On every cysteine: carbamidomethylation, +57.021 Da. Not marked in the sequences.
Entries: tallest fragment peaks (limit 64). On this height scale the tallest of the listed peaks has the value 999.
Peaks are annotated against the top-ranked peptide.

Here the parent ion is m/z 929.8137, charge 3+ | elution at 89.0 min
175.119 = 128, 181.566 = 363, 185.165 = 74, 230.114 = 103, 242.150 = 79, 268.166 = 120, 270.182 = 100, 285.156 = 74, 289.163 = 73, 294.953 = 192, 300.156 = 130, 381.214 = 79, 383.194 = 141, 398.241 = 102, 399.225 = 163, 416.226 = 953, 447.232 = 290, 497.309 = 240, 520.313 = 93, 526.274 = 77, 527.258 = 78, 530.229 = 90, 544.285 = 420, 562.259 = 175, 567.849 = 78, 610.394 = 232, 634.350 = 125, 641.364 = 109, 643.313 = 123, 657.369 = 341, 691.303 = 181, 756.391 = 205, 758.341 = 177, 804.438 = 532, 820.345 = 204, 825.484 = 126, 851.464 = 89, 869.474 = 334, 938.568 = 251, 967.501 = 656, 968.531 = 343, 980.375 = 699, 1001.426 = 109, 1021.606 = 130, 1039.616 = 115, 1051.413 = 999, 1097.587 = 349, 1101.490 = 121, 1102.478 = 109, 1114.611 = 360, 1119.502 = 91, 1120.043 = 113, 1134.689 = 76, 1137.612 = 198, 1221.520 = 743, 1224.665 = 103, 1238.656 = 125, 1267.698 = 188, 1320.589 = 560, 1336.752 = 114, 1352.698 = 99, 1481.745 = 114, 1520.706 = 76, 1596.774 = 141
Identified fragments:
175.119	y1
289.163	y2
447.232	y4
562.259	y5
691.303	y6
820.345	y7
980.375	y8
1051.413	y9
1221.520	y10
1320.589	y11
1520.706	y13
497.309	b4
610.394	b5
825.484	b7
938.568	b8
1039.616	b9
520.313	b9(2+)
1021.606	b9-18
1134.689	b10-18
567.849	b10-18(2+)
1336.752	b12-18
185.165	a2
398.241	int LNK(ac)
Top hit: VLNK(ac)ISQLTLDSIVK(ac)ACEEDSANR
Confidence in the match: 85%
Molecular formula: C117H199N33O43S
Explained intensity: 41%
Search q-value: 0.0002
Protein match: rDNA transcriptional regulator POL5 (POL5, P39985)
Location: 391-414
Protein's organism: Saccharomyces cerevisiae
Neutral mass: 2786.419 Da
Order not fixed by the main ion series: V1-K4, S6-Q7, L10-D11, S12-I13, S21-A22

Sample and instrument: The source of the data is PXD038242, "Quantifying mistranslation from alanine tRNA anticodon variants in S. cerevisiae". The sample derives from Saccharomyces cerevisiae. Digestion of the proteins employed trypsin. Run on Orbitrap Eclipse, fragmented with HCD.